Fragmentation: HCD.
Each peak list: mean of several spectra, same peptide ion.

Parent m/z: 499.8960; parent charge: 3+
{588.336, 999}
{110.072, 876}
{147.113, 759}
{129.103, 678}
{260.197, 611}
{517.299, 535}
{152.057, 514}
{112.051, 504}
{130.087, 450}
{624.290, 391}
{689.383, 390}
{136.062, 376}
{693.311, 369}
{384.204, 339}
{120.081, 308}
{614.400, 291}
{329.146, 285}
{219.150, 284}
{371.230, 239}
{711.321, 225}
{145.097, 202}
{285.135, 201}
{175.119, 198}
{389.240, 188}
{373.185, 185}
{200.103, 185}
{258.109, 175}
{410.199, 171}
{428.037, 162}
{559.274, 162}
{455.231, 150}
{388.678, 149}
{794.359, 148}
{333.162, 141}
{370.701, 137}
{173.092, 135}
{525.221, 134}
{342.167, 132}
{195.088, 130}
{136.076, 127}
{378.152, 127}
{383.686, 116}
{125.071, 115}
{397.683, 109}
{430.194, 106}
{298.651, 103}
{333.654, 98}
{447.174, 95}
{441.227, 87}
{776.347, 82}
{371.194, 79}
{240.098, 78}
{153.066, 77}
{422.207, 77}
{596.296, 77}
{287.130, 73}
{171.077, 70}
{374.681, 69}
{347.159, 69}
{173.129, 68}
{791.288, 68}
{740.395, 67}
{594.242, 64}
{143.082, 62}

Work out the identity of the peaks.
110.072 → imm H
120.081 → imm F
129.103 → y1-H2O
130.087 → y1-NH3
145.097 → TA-CO internal
147.113 → y1
173.092 → TA internal
195.088 → HG internal
200.103 → AQ internal
219.150 → a2
240.098 → QE-H2O internal
258.109 → QE internal
260.197 → y2
285.135 → FH internal
329.146 → AQE internal
371.194 → QEI internal
371.230 → y3-H2O
384.204 → b3
389.240 → y3
430.194 → TAQE internal
441.227 → b4
517.299 → y4
588.336 → y5
624.290 → b7-H3PO4
689.383 → y6
711.321 → b8-H3PO4
791.288 → b8-H2O

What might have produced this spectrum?
VFHGGS[Phospho]GSTAQEIK
Conf.: high

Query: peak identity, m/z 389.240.
m/z 389.240 is y3: the last 3 residues (EIK), charge 1+.